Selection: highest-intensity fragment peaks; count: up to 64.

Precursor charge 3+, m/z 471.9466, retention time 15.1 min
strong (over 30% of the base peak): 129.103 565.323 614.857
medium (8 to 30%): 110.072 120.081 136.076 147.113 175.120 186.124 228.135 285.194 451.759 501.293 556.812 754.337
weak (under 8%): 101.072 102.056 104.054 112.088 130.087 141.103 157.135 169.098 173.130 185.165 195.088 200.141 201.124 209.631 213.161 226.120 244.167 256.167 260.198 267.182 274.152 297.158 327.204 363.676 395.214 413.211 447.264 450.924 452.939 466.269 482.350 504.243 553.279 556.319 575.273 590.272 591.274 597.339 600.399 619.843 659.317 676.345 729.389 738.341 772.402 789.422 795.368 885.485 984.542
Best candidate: GKVQVILEESRR
Posterior probability: 99%
Modifications: none; Chemical formula: C60H108N20O19; Intensity explained: 59%; Backbone bonds with an ion: 10 of 11; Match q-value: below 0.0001; Organism: Nitratidesulfovibrio vulgaris; Precursor neutral mass: 1412.818 Da; Order not shown by the fragments: S10-R11
Assigned peaks:
175.120: y1
209.631: y3^2
274.152: y4^2
676.345: y5
789.422: y6
395.214: y6^2
451.759: y7^2
501.293: y8^2
565.323: y9^2
614.857: y10^2
452.939: y11^3
186.124: b2
285.194: b3
659.317: y5-NH3
772.402: y6-NH3
885.485: y7-NH3
984.542: y8-NH3
556.319: y9-H2O^2
556.812: y9-NH3^2
169.098: b2-NH3
267.182: b3-H2O
466.269: precursor-NH3^3
185.165: int. VI-CO
200.141: int. VQ-CO
213.161: int. VI
228.135: int. VQ
327.204: int. VQV
101.072: Q immonium
102.056: E immonium
112.088: R-NH3 immonium

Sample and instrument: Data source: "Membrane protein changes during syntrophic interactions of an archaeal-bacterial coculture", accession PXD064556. Species in the dataset: Nitratidesulfovibrio vulgaris str. Hildenborough and Methanococcus maripaludis S2. Conditions of this sample: material: whole cells; medium: CCMA medium, anaerobic, 37 °C; time: stationary phase. The digest was prepared with trypsin. Note that the data were acquired on Orbitrap Exploris 480 with HCD fragmentation.